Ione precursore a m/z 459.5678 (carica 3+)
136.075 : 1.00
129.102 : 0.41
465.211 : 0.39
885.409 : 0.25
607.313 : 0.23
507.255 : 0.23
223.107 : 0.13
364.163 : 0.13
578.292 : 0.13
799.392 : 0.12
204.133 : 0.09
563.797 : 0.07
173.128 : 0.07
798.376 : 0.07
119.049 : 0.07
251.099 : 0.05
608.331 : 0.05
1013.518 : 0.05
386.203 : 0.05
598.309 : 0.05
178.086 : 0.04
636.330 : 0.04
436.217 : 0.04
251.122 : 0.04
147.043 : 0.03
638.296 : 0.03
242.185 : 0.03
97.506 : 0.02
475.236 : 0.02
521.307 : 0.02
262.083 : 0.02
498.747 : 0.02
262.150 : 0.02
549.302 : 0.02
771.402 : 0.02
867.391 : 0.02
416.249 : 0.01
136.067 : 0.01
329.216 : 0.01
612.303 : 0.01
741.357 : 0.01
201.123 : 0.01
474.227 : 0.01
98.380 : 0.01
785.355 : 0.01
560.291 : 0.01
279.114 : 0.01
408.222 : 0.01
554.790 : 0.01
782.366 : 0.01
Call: YSLKSGYITCGKG (confidence 99%)
Modified residues: none | Molecular formula: C61H97N15O19S | Precursor error: +0.7 ppm | Cleavages seen: 10 of 12 | Neutral mass: 1375.682 Da | Residues the ladder does not order: C10-G11, K12-G13
Peak labels:
imm(Y)	136.075
internal-SL-CO	173.128
internal-SL	201.123
y2	204.133
a2	223.107
internal-LK	242.185
b2	251.099
internal-TCG	262.083
internal-SLK	329.216
y4	364.163
internal-SLKS	416.249
internal-KSGY	436.217
y5	465.211
b9-NH3^2+	498.747
y10^2+	507.255
y11-H2O^2+	554.790
y11^2+	563.797
y6	578.292
y12-H2O^2+	598.309
y12^2+	607.313
b6	636.330
y7	741.357
a7	771.402
b7-NH3	782.366
y8	798.376
b7	799.392
y9-H2O	867.391
y9	885.409
b9	1013.518

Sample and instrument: Bottom-up proteomic characterization of crude venom from the Amazonian scorpion Tityus metuendus, part of a comparison of venoms from three Amazonian scorpion species with Tityus serrulatus as reference. This dataset holds a single run of T. metuendus venom digested with the multi-enzymatic limited digestion (MELD) protocol. Recorded for this sample: organism: Tityus metuendus; material: crude soluble venom; extract: multi-enzymatic limited digestion (trypsin, Glu-C, chymotrypsin); method: nanoLC-MS/MS, Q Exactive Plus, positive mode, DDA Top12. Fragmentation mode: HCD.